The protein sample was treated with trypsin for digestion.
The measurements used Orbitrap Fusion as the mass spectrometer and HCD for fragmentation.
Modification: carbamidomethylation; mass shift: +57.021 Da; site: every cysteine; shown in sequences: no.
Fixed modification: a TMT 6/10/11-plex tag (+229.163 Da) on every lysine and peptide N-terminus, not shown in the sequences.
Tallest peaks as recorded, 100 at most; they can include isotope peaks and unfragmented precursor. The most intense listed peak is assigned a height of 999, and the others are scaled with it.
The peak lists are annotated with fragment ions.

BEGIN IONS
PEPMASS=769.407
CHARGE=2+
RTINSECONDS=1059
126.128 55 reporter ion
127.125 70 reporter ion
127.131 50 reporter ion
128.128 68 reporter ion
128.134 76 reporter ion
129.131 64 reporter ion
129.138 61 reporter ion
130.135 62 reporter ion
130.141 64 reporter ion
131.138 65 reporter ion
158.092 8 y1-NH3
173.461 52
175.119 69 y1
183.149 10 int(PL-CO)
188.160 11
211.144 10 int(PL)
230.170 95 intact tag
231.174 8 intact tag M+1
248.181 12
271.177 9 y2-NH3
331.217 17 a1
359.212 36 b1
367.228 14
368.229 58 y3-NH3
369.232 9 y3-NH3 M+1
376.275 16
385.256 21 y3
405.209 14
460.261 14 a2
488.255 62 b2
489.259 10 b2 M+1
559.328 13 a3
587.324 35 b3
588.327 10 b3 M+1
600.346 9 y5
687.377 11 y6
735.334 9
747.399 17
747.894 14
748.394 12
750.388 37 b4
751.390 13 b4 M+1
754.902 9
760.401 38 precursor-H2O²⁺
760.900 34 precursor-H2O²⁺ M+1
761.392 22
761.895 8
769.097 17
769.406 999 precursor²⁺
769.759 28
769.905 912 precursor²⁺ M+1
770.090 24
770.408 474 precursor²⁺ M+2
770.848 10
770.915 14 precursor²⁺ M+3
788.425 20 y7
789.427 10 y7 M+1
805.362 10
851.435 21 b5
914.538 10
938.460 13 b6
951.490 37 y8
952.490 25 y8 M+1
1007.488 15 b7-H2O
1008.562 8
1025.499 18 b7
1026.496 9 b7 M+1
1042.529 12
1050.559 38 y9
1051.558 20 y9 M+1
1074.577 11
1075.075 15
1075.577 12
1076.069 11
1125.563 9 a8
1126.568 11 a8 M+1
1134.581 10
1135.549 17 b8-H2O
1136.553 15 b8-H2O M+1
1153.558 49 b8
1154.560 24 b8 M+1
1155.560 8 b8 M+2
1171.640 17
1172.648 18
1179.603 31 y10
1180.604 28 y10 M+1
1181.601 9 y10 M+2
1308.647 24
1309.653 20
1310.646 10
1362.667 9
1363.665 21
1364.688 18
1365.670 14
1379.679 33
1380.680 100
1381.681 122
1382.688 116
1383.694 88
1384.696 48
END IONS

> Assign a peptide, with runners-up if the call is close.
1) EEVYTSSQPLR - confident, 99%

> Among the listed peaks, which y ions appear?
y1, y3, y5, y6, y7, y8, y9 and y10.